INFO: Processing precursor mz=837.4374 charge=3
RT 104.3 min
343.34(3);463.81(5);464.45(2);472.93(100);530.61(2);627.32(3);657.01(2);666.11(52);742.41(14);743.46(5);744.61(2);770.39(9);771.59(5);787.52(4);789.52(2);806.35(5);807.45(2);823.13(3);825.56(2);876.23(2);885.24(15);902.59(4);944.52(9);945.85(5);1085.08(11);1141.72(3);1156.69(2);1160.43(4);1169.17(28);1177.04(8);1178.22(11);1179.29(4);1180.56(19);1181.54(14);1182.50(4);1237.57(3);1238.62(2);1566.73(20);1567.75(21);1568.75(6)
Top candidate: [+229.1629]-IGGGIDC[+57.0215]YDGLTDPTK[+229.1629]VDR (99%)
PTMs: a TMT 6/10/11-plex tag on the N-terminus, carbamidomethylation on C7 and a TMT 6/10/11-plex tag on K16 | Share of listed intensity explained: 68% | Bonds covered: 7 of 18 | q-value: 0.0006 | Protein: YgeY family selenium metabolism-linked hydrolase (PAPYR_7431, A0ABQ8UGZ3) | Location: 121-139 | Taxon: Paratrimastix pyriformis | Neutral mass: 2509.290 Da | Stretches of unproven order: G2-I5, Y8-D9, L11-D13, P14-R19
Labelled peaks:
mz,ion
343.34,b1
472.93,y6 2+
627.32,b5
657.01,y10-H2O 2+
666.11,y10 2+
742.41,b6
743.46,b6 iso1
885.24,y13 2+
902.59,b7
944.52,y6
1180.56,b9
1181.54,b9 iso1
1237.57,b10
1238.62,b10 iso1
1566.73,b13
1567.75,b13 iso1

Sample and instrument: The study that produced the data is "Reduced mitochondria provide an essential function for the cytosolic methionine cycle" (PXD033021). Derived from Paratrimastix pyriformis. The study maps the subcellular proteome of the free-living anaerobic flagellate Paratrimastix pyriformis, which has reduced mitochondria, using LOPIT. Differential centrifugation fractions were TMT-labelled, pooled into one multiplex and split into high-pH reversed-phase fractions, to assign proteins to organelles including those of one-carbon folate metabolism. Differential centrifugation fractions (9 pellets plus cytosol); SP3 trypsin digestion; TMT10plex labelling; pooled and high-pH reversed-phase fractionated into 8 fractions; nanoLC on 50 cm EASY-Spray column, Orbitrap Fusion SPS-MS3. Sample conditions: material: cells; tmt channels: differential centrifugation subcellular fractions (LOPIT). Proteolysis: trypsin. Instrument: Orbitrap Fusion (fragmentation by CID). The fragment scans are low resolution (about ±0.5 m/z).